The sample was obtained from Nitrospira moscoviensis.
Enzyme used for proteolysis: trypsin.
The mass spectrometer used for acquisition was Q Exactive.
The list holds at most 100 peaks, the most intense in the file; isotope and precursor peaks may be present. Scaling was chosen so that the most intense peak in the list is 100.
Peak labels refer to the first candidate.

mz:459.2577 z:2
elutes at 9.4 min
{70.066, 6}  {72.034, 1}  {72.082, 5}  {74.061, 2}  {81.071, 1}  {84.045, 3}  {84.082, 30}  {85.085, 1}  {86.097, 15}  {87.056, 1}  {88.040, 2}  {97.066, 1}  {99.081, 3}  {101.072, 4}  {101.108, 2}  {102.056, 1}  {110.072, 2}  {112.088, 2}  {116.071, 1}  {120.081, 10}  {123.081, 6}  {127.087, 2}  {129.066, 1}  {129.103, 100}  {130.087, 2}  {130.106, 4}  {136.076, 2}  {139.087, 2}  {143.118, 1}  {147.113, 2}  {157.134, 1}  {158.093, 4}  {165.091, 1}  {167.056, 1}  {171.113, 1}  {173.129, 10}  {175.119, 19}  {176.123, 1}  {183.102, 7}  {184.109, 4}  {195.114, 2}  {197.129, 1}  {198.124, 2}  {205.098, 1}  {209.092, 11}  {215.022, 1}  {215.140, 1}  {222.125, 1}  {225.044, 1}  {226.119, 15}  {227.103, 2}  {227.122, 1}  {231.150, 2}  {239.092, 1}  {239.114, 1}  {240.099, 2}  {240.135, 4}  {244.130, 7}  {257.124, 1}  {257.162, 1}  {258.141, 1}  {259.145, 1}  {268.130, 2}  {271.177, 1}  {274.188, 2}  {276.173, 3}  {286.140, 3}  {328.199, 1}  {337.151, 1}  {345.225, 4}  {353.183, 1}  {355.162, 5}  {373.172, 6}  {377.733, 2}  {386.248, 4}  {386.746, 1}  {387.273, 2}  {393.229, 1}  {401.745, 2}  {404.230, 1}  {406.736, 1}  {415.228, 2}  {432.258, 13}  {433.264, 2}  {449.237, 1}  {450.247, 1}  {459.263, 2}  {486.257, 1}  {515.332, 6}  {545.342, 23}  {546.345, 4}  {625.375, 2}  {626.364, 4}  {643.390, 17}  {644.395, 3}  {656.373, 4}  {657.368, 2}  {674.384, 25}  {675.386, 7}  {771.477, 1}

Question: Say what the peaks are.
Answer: 175.119 (y1) | 345.225 (y3) | 432.258 (y4) | 545.342 (y5) | 674.384 (y6) | 401.745 (y7(2+)) | 244.130 (b2) | 373.172 (b3) | 486.257 (b4) | 158.093 (y1-17) | 271.177 (y2-17) | 328.199 (y3-17) | 415.228 (y4-17) | 656.373 (y6-18) | 393.229 (y7-17(2+)) | 226.119 (b2-18) | 227.103 (b2-17) | 355.162 (b3-18) | 88.040 (a1) | 84.045 (imm(E-18)) | 84.082 (imm(K-17)) | 86.097 (imm(L/I)) | 101.108 (imm(K)) | 102.056 (imm(E)) | 112.088 (imm(R-17)) | 85.085 (imm(K-17) M+1) | 176.123 (y1 M+1) | 227.122 (b2-18 M+1) | 433.264 (y4 M+1) | 546.345 (y5 M+1) | 675.386 (y6 M+1)

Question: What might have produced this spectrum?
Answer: {"DKELSGLR": "99%"}
Likely interfering peptide: FKQQLVR/2 at m/z 459.78, with 274.188 (y2) | 276.173 (b2) | 387.273 (y3) | 404.230 (b3) | 515.332 (y4) | 643.390 (y5)